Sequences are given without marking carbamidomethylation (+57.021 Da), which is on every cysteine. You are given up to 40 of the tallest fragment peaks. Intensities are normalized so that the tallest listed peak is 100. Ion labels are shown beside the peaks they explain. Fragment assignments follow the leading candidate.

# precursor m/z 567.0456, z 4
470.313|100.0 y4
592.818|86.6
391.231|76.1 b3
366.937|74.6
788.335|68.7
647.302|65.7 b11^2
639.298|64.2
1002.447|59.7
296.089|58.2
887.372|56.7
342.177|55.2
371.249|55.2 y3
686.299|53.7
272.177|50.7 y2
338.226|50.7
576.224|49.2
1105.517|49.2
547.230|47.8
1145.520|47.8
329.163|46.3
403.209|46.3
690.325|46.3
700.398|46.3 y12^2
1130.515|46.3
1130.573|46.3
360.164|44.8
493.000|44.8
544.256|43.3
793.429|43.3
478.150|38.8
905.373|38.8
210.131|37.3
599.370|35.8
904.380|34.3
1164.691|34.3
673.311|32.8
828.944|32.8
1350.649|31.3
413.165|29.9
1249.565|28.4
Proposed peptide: YKVDCEAVRGDIFNQVVPR
Assignment confidence: strong
Next best: none found
Formula: C99H157N29O30S; Monoisotopic mass: 2264.1372 Da; Backbone bonds with an ion: 6 of 18; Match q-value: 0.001; Species: Homo sapiens; Neutral mass: 2264.153 Da; Order not shown by the fragments: Y1-V3, D4-A7, V8-D11, I12-Q15, P18-R19

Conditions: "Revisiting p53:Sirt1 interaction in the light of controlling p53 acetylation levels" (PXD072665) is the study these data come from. Organism: Homo sapiens. Sample details: material: recombinant Sirt1; treatment: DSBU cross-linking; extract: AspN and trypsin digest. The digestion used trypsin.